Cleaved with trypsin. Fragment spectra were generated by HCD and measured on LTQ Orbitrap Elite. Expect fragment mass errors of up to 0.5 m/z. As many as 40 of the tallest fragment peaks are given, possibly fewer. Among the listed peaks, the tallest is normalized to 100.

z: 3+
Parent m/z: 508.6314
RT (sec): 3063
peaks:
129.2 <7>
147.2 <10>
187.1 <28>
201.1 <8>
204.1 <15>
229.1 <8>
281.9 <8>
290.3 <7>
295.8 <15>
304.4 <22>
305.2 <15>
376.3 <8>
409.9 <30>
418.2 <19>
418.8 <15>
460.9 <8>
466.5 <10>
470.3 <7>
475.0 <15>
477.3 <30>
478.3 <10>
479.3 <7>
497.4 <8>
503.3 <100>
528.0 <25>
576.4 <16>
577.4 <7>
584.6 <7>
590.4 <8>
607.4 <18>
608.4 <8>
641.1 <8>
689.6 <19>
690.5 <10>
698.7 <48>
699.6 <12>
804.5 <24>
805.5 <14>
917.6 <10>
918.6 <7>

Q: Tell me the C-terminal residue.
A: K, that is, lysine.

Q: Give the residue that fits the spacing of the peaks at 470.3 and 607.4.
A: Delta = 137.1; match: histidine (H) (residue mass 137.1).

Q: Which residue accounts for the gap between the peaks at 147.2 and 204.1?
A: Gap: 56.9 | Match: glycine (G) | Residue mass: 57.0

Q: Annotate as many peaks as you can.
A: {"147.2": "y1", "204.1": "y2", "376.3": "y4", "477.3": "y5", "576.4": "y6", "804.5": "y8", "917.6": "y9", "528.0": "y10++", "584.6": "y11++", "641.1": "y12++", "698.7": "y13++", "470.3": "b4", "607.4": "b5", "304.4": "b5++", "418.2": "b7++", "475.0": "b8++", "129.2": "y1-H2O", "187.1": "y2-NH3", "590.4": "b5-NH3", "689.6": "y7 or b13++", "478.3": "y5 M+1", "577.4": "y6 M+1", "608.4": "b5 M+1", "805.5": "y8 M+1", "918.6": "y9 M+1"}

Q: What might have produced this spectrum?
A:
  KDLLHLDLVTATGK [near certain]